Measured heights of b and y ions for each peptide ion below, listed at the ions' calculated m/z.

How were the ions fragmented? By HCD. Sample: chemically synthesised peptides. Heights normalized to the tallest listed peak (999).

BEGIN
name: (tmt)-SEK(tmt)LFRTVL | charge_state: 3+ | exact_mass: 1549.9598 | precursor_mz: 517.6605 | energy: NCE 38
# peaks
mz:458.797, height:999, ion:b4++;
mz:532.331, height:719, ion:b5++;
mz:402.255, height:539, ion:b3++;
mz:132.102, height:240, ion:y1+;
mz:231.170, height:200, ion:y2+;
mz:446.245, height:200, ion:b2+;
mz:617.890, height:160, ion:y8++;
mz:317.202, height:120, ion:b1+;
mz:610.382, height:120, ion:b6++;
mz:635.388, height:110, ion:y5+;
mz:488.319, height:100, ion:y4+;
mz:748.472, height:100, ion:y6+;
mz:553.368, height:80, ion:y7++;
mz:332.218, height:70, ion:y3+
END

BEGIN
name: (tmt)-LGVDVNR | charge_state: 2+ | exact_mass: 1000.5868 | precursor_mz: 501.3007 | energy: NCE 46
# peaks
mz:614.371, height:999, ion:b4+;
mz:175.119, height:979, ion:y1+;
mz:388.230, height:859, ion:y3+;
mz:400.276, height:509, ion:b2+;
mz:499.344, height:280, ion:b3+;
mz:343.254, height:250, ion:b1+;
mz:289.162, height:130, ion:y2+;
mz:659.347, height:120, ion:y6+;
mz:503.257, height:60, ion:y4+;
mz:713.440, height:30, ion:b5+;
mz:602.326, height:20, ion:y5+
END

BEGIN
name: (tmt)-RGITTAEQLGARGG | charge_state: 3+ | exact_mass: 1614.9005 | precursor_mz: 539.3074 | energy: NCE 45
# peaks
mz:417.220, height:999, ion:y5+;
mz:530.305, height:699, ion:y6+;
mz:479.780, height:450, ion:b7++;
mz:658.363, height:380, ion:y7+;
mz:543.809, height:360, ion:b8++;
mz:415.258, height:290, ion:b6++;
mz:379.740, height:260, ion:b5++;
mz:787.406, height:230, ion:y8+;
mz:222.150, height:170, ion:b2++;
mz:858.443, height:160, ion:y9+;
mz:958.552, height:160, ion:b7+;
mz:386.271, height:110, ion:b1+;
mz:360.199, height:100, ion:y4+;
mz:289.162, height:90, ion:y3+;
mz:758.472, height:90, ion:b5+;
mz:329.216, height:80, ion:b4++;
mz:133.061, height:60, ion:y2+;
mz:193.639, height:60, ion:b1++;
mz:628.862, height:60, ion:b10++;
mz:443.293, height:50, ion:b2+;
mz:829.509, height:50, ion:b6+;
mz:1086.610, height:50, ion:b8+;
mz:600.351, height:40, ion:b9++;
mz:657.424, height:40, ion:b4+;
mz:1060.538, height:30, ion:y11+
END

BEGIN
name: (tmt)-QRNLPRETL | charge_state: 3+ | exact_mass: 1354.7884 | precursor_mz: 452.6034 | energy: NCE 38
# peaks
mz:615.346, height:999, ion:y5+;
mz:371.232, height:689, ion:b4++;
mz:257.669, height:579, ion:b2++;
mz:314.690, height:579, ion:b3++;
mz:132.102, height:410, ion:y1+;
mz:358.229, height:300, ion:b1+;
mz:233.150, height:220, ion:y2+;
mz:419.758, height:140, ion:b5++;
mz:728.430, height:140, ion:y6+;
mz:842.473, height:140, ion:y7+;
mz:518.293, height:70, ion:y4+;
mz:308.177, height:60, ion:y5++;
mz:499.791, height:50, ion:y8++;
mz:497.809, height:40, ion:b6++;
mz:514.330, height:40, ion:b2+;
mz:741.457, height:30, ion:b4+;
mz:838.510, height:10, ion:b5+
END

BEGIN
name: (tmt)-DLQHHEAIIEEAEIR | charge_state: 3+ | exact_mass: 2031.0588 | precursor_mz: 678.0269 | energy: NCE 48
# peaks
mz:586.340, height:999, ion:b3+;
mz:345.197, height:699, ion:b1+;
mz:458.281, height:569, ion:b2+;
mz:288.203, height:430, ion:y2+;
mz:723.399, height:420, ion:b4+;
mz:175.119, height:390, ion:y1+;
mz:495.254, height:200, ion:b6++;
mz:488.283, height:140, ion:y4+;
mz:530.772, height:140, ion:b7++;
mz:430.732, height:110, ion:b5++;
mz:617.325, height:90, ion:y5+;
mz:859.452, height:80, ion:y7+;
mz:1043.573, height:80, ion:y9+;
mz:417.246, height:70, ion:y3+;
mz:746.368, height:50, ion:y6+;
mz:1172.616, height:50, ion:y10+;
mz:362.203, height:30, ion:b4++;
mz:860.458, height:30, ion:b5+;
mz:972.536, height:30, ion:y8+;
mz:1173.621, height:30, ion:b8+
END

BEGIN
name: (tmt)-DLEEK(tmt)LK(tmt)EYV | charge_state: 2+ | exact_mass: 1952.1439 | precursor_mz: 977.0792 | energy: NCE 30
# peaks
mz:804.984, height:999, ion:y9++;
mz:837.008, height:779, ion:b8++;
mz:918.540, height:609, ion:b9++;
mz:772.487, height:400, ion:b7++;
mz:345.197, height:220, ion:b1+;
mz:683.921, height:150, ion:y7++;
mz:619.400, height:130, ion:y6++;
mz:767.450, height:130, ion:y4+;
mz:587.324, height:100, ion:b3+;
mz:716.366, height:100, ion:b4+;
mz:1186.708, height:90, ion:b6+;
mz:880.534, height:80, ion:y5+;
mz:1237.792, height:80, ion:y6+;
mz:458.281, height:70, ion:b2+;
mz:1073.624, height:70, ion:b5+;
mz:1366.835, height:70, ion:y7+;
mz:1608.961, height:60, ion:y9+;
mz:748.442, height:40, ion:y8++;
mz:1495.877, height:30, ion:y8+;
mz:537.316, height:20, ion:b5++;
mz:593.858, height:20, ion:b6++
END

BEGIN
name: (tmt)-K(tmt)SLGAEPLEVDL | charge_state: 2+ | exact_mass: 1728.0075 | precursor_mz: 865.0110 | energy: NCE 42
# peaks
mz:571.353, height:999, ion:b7++;
mz:522.826, height:979, ion:b6++;
mz:1044.645, height:210, ion:b6+;
mz:587.428, height:180, ion:b1+;
mz:247.129, height:170, ion:y2+;
mz:844.566, height:160, ion:b4+;
mz:915.603, height:160, ion:b5+;
mz:627.895, height:150, ion:b8++;
mz:674.460, height:90, ion:b2+;
mz:132.102, height:70, ion:y1+;
mz:787.544, height:70, ion:b3+;
mz:692.416, height:60, ion:b9++;
mz:1141.698, height:20, ion:b7+;
mz:1254.782, height:10, ion:b8+
END